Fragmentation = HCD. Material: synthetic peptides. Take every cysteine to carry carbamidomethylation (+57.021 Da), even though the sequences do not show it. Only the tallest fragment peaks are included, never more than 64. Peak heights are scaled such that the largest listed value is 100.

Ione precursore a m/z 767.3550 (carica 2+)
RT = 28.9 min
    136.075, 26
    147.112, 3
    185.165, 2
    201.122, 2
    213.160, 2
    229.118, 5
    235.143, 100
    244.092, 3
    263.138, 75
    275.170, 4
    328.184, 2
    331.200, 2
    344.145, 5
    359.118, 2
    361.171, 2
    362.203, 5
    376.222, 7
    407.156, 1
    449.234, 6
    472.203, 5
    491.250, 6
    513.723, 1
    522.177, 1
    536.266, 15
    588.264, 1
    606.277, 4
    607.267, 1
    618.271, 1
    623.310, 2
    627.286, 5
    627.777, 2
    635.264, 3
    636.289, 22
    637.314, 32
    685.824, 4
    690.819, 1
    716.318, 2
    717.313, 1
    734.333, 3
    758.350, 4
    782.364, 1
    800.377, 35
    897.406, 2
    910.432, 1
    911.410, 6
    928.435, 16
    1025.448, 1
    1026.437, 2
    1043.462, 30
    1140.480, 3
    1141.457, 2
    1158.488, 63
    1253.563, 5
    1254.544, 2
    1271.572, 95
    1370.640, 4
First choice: YVLDDQYTSSSGAK
Confidence: 0.99
PTMs: none
Calculated mass: 1532.6995 Da
Precursor error: -2.6 ppm
Intensity explained: 98%
Residues the ladder does not order: G12-A13
Peaks accounted for:
136.075,Imm-Y
147.112,y1
185.165,int VL-28
201.122,y2-17
213.160,int VL
229.118,int LD
235.143,a2
244.092,int DQ
263.138,b2
275.170,y3
328.184,int VLD
344.145,int LDD
359.118,int DDQ
362.203,y4
376.222,b3
407.156,int DQY
449.234,y5
472.203,int LDDQ
491.250,b4
513.723,y10-17(2+)
536.266,y6
588.264,b5-18
606.277,b5
627.286,y12-18(2+)
627.777,y12-17(2+)
636.289,y12(2+)
637.314,y7
685.824,y13(2+)
716.318,b6-18
717.313,b6-17
734.333,b6
758.350,prec-18(2+)
782.364,y8-18
800.377,y8
910.432,y9-18
911.410,y9-17
928.435,y9
1025.448,y10-18
1026.437,y10-17
1043.462,y10
1140.480,y11-18
1141.457,y11-17
1158.488,y11
1253.563,y12-18
1254.544,y12-17
1271.572,y12
1370.640,y13